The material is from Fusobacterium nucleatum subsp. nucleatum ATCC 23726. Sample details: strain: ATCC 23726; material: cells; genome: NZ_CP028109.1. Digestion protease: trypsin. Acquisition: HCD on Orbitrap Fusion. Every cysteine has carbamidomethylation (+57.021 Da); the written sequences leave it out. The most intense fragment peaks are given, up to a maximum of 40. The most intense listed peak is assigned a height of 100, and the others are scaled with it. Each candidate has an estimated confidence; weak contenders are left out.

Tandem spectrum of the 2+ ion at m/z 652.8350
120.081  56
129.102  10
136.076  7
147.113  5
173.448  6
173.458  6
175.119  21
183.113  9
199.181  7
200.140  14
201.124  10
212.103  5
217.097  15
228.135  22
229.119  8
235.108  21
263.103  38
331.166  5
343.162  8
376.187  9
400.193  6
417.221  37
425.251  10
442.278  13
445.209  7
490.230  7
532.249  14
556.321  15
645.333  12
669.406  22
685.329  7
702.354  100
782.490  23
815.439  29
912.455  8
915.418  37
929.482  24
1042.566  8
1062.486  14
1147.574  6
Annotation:
mz,ion
120.081,imm(F)
175.119,y1
200.140,int LN-CO
201.124,int DL-CO
228.135,int LN
229.119,int DL
235.108,a2
263.103,b2
343.162,int DLN
376.187,b3
400.193,y3-NH3
417.221,y3
490.230,b4
532.249,y4
645.333,y5
685.329,y6-NH3
702.354,y6
815.439,y7
912.455,y8-NH3
929.482,y8
1042.566,y9
Top candidate: FDLNIGLDNQR
Estimated confidence: toss-up, 40%
Alternatives: FDLNLGLDNQR [toss-up, 40%]; FDLNIGIDNQR [long shot, 15%]
Precursor neutral mass: 1303.655 Da